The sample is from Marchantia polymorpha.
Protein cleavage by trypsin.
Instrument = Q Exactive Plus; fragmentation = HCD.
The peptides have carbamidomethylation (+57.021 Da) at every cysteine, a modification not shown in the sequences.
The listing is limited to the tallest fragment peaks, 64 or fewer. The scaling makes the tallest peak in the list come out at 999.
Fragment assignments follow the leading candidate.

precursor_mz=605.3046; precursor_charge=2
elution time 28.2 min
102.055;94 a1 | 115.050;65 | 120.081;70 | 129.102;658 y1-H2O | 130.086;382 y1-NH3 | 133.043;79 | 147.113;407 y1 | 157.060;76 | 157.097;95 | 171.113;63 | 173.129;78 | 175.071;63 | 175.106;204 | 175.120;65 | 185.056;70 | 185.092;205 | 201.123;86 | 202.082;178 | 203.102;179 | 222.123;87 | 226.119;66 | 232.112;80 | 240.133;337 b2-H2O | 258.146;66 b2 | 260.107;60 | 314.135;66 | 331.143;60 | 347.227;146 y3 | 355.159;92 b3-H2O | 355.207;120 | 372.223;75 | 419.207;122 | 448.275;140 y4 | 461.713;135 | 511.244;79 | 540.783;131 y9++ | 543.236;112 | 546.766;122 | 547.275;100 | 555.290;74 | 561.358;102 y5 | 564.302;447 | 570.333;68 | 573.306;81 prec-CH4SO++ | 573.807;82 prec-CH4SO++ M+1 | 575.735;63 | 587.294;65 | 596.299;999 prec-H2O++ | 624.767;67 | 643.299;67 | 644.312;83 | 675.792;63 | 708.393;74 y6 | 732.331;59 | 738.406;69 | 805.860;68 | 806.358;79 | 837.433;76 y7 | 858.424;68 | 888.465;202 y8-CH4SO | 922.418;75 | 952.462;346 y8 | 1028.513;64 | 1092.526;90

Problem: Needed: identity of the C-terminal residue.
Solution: Lysine, written K.

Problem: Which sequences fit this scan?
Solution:
1. EKDEM[Oxidation]LTSLK [very high]

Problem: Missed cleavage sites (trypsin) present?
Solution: 1, located after K2.

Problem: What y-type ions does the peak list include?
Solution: y1, y3, y4, y5, y6, y7, y8 and y9.

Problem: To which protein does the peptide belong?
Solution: Uncharacterized protein (AXG93_2015s1250, A0A176W2V6), residues 204 to 213; the same sequence is also encoded elsewhere (other genes: 1).

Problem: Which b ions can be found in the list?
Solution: b2.